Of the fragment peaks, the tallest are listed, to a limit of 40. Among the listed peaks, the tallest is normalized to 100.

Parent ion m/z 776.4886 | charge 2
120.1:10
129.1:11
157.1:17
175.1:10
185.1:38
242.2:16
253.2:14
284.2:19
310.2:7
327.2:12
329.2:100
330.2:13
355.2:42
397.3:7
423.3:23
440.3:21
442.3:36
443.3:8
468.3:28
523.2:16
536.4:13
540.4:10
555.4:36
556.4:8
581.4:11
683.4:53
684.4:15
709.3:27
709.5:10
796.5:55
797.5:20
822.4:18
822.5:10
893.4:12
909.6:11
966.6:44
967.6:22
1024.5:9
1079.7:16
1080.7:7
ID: (+42.01)-SLAQLQLLKARLR
Conf.: 0.99
Monoisotopic mass: 1550.9620 Da
Precursor mass error: +0.4 ppm
Precursor neutral mass: 1550.963 Da
Annotated peaks:
- 175.1: y1
- 442.3: b4
- 555.4: b5
- 683.4: b6
- 796.5: b7
- 909.6: b8
- 157.1: y1-H2O
- 443.3: b4 M+1
- 556.4: b5 M+1
- 684.4: b6 M+1
- 797.5: b7 M+1

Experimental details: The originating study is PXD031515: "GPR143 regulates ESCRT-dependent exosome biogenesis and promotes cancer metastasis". The sample was sourced from Homo sapiens. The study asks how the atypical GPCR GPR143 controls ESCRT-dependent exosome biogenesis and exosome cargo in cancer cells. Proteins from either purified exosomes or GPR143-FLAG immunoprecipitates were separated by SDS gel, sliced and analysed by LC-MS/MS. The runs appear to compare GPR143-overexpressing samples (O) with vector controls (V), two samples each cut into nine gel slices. Which instrument? Q Exactive. The fragment scans are low resolution (about ±0.5 m/z).